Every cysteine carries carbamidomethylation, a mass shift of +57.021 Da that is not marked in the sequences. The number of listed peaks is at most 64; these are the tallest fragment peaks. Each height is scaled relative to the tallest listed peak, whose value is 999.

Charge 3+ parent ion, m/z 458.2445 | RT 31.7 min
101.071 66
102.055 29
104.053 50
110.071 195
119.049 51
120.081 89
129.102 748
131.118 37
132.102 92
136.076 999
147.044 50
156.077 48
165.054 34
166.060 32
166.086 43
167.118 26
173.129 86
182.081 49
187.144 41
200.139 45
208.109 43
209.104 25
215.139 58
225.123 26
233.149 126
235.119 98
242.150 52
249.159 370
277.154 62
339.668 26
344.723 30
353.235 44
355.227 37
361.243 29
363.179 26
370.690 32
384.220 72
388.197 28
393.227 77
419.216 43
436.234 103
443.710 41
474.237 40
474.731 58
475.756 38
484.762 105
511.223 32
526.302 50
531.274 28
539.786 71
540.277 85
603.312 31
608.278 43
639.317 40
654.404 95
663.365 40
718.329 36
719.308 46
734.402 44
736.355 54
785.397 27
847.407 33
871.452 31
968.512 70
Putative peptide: YLQPHASSGAKTL
Assignment confidence: 99%
Competing matches: -
Modified residues: none; Formula: C61H97N17O19; Monoisotopic mass: 1371.7147 Da; Precursor error: -2.2 ppm; Explained intensity: 54%; From protein: WD repeat-containing protein 48 (WDR48, Q8TAF3); Position in protein: 568-580; Taxon: Homo sapiens; Order not shown by the fragments: Y1-L2, S7-A10
Peaks accounted for:
101.071 66 imm(Q)
102.055 29 ?
104.053 50 ?
110.071 195 imm(H)
119.049 51 ?
120.081 89 ?
129.102 748 ?
131.118 37 ?
132.102 92 y1
136.076 999 imm(Y)
147.044 50 ?
156.077 48 ?
165.054 34 ?
166.060 32 ?
166.086 43 ?
167.118 26 ?
173.129 86 ?
182.081 49 ?
187.144 41 ?
200.139 45 int(AK)
208.109 43 ?
209.104 25 int(HA)
215.139 58 y2-H2O
225.123 26 ?
233.149 126 y2
235.119 98 int(PH)
242.150 52 int(LQ)
249.159 370 a2
277.154 62 b2
339.668 26 ?
344.723 30 ?
353.235 44 ?
355.227 37 ?
361.243 29 y3
363.179 26 int(QPH)
370.690 32 ?
384.220 72 ?
388.197 28 ?
393.227 77 ?
419.216 43 ?
436.234 103 y9²⁺
443.710 41 ?
474.237 40 ?
474.731 58 ?
475.756 38 y10-H2O²⁺
484.762 105 y10²⁺
511.223 32 ?
526.302 50 ?
531.274 28 ?
539.786 71 y11-H2O²⁺
540.277 85 y11-NH3²⁺
603.312 31 ?
608.278 43 ?
639.317 40 b5
654.404 95 ?
663.365 40 y7
718.329 36 ?
719.308 46 ?
734.402 44 y8
736.355 54 ?
785.397 27 ?
847.407 33 ?
871.452 31 y9
968.512 70 y10

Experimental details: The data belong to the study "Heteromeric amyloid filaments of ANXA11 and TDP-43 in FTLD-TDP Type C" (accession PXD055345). Sample species: Homo sapiens. Sample details: material: prefrontal cortex, sarkosyl-insoluble filament extract; clinical group: FTLD-TDP type C; extract: sarkosyl-insoluble, chymotrypsin digest; fraction: 4. The proteins were cleaved with chymotrypsin. Mass spectrometer Q Exactive Plus, fragmentation HCD.